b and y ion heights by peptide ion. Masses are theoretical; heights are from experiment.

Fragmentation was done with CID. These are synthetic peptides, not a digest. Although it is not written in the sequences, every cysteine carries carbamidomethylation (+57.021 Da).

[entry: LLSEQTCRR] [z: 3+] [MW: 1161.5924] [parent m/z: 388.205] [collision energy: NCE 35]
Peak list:
175.12 : 0.1 y1; 227.18 : 12.4 b2; 246.13 : 0.1 y3^2; 296.65 : 0.2 y4^2;
314.21 : 0.4 b3; 331.22 : 0.1 y2; 360.68 : 0.7 y5^2; 425.20 : 1.4 y6^2;
443.25 : 0.1 b4; 468.72 : 100.0 y7^2; 491.25 : 0.1 y3; 525.26 : 11.7 y8^2;
571.31 : 0.1 b5; 592.30 : 0.1 y4
END

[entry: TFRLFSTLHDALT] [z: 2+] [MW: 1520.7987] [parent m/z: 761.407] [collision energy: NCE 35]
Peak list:
233.15 : 0.1 y2; 304.19 : 0.1 y3; 376.71 : 0.1 b6^2; 405.22 : 0.9 b3;
419.21 : 0.1 y4; 483.77 : 0.1 b8^2; 518.31 : 0.7 b4; 552.30 : 5.4 b9^2;
556.27 : 4.4 y5; 609.82 : 32.9 b10^2; 637.35 : 1.5 y11^2; 645.34 : 100.0 b11^2;
665.38 : 4.2 b5; 669.36 : 1.4 y6; 701.88 : 90.2 b12^2; 710.88 : 1.3 y12^2;
752.41 : 4.9 b6; 770.40 : 0.3 y7; 853.46 : 2.2 b7; 857.44 : 1.8 y8;
966.54 : 12.6 b8; 1004.50 : 0.6 y9; 1103.60 : 3.9 b9; 1117.59 : 0.7 y10;
1218.63 : 0.8 b10; 1273.69 : 0.4 y11; 1289.66 : 0.5 b11; 1420.76 : 0.1 y12
END

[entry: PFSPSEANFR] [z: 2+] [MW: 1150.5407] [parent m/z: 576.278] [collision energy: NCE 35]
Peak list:
175.12 : 1.4 y1; 245.13 : 28.8 b2; 318.66 : 0.2 y5^2; 322.19 : 2.0 y2;
332.16 : 39.2 b3; 362.17 : 0.7 y6^2; 410.70 : 6.2 y7^2; 429.21 : 1.1 b4;
436.23 : 6.4 y3; 454.22 : 23.2 y8^2; 507.27 : 10.9 y4; 516.25 : 2.4 b5;
527.75 : 2.2 y9^2; 636.31 : 5.4 y5; 645.29 : 3.6 b6; 716.33 : 1.7 b7;
723.34 : 8.1 y6; 820.39 : 91.7 y7; 830.37 : 0.9 b8; 907.43 : 100.0 y8;
977.44 : 1.3 b9; 1054.50 : 7.8 y9
END

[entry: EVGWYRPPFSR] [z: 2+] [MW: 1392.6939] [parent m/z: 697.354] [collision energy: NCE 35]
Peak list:
229.12 : 0.9 b2; 262.15 : 1.3 y2; 286.14 : 1.4 b3; 302.17 : 0.7 y5^2;
380.22 : 1.1 y6^2; 396.20 : 0.3 b6^2; 409.22 : 1.1 y3; 461.75 : 3.0 y7^2;
472.22 : 3.1 b4; 493.25 : 0.5 b8^2; 506.27 : 4.6 y4; 554.79 : 4.0 y8^2;
566.78 : 1.1 b9^2; 583.30 : 7.7 y9^2; 603.32 : 66.2 y5; 610.30 : 1.4 b10^2;
632.83 : 100.0 y10^2; 635.28 : 1.8 b5; 759.43 : 1.3 y6; 791.38 : 21.6 b6;
888.44 : 1.1 b7; 922.49 : 1.3 y7; 985.49 : 0.2 b8; 1108.57 : 0.4 y8;
1132.56 : 2.4 b9; 1165.59 : 0.5 y9; 1219.59 : 8.7 b10; 1264.66 : 0.3 y10
END

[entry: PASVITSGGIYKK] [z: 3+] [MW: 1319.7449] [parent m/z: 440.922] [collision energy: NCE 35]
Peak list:
138.11 : 0.1 y2^2; 147.11 : 4.4 y1; 169.10 : 10.8 b2; 219.64 : 0.4 y3^2;
256.13 : 4.3 b3; 275.21 : 3.3 y2; 276.18 : 8.1 y4^2; 304.69 : 8.0 y5^2;
333.20 : 20.6 y6^2; 355.20 : 22.4 b4; 376.72 : 43.1 y7^2; 427.24 : 29.5 y8^2;
438.27 : 0.3 y3; 468.28 : 22.1 b5; 483.78 : 15.5 y9^2; 533.32 : 11.2 y10^2;
551.36 : 16.7 y4; 569.33 : 9.9 b6; 576.83 : 100.0 y11^2; 587.83 : 6.2 b12^2;
608.38 : 14.1 y5; 612.35 : 58.9 y12^2; 656.36 : 1.3 b7; 665.40 : 25.8 y6;
713.38 : 0.7 b8; 752.43 : 28.3 y7; 770.40 : 2.9 b9; 853.48 : 10.2 y8;
883.49 : 0.8 b10; 966.56 : 2.5 y9; 1046.55 : 1.4 b11; 1065.63 : 0.1 y10
END